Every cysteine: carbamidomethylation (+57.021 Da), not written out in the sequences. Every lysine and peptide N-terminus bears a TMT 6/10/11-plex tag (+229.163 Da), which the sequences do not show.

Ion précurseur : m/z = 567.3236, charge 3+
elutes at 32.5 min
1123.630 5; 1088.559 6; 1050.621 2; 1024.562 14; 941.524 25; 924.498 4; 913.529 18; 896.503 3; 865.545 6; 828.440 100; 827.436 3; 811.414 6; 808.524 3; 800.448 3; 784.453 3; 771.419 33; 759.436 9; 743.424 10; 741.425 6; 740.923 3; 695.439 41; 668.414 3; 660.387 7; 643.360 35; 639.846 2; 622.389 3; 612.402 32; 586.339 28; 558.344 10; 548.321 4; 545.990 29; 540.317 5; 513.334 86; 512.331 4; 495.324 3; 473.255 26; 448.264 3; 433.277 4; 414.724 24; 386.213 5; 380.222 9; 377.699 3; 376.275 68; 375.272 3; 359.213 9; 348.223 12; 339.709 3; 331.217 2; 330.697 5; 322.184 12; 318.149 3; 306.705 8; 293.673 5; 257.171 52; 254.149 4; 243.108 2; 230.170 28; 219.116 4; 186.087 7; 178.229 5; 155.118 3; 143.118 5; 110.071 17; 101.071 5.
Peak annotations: immonium Q at 101.07, immonium H at 110.07, int(GQ) at 186.09, whole tag at 230.17, int(GQG) at 243.11, y2^2+ at 257.17, y3^2+ at 306.71, int(GIM[Oxidation]) at 318.15, a1 at 331.22, y4-CH4SO^2+ at 348.22, b1 at 359.21, y1 at 376.28, y4^2+ at 380.22, b2 at 473.26, y2-H2O at 495.32, y2 at 513.33, precursor-CH4SO^3+ at 545.99, a3 at 558.34, b3 at 586.34, y3 at 612.40, b4 at 643.36, y4-CH4SO at 695.44, y4-H2O at 741.43, a5 at 743.42, y4 at 759.44, b5 at 771.42, a6 at 800.45, y5-CH4SO at 808.52, b6-NH3 at 811.41, b6 at 828.44, y6-CH4SO at 865.55, a7 at 913.53, b7-NH3 at 924.50, b7 at 941.52, b8-CH4SO at 1024.56, y8-CH4SO at 1050.62, b8 at 1088.56, b9-CH4SO at 1123.63
What it could be:
* ENLGQGIM[Oxidation]VHK 99%
Elemental formula: C68[13C]8H128N18[15N]2O21S | Intensity explained: 85% | Species: Rattus norvegicus

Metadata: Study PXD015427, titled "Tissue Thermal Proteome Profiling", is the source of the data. The sample was obtained from Rattus norvegicus. Digestion was done with trypsin. Instrument used: Q Exactive. Fragmentation used: HCD.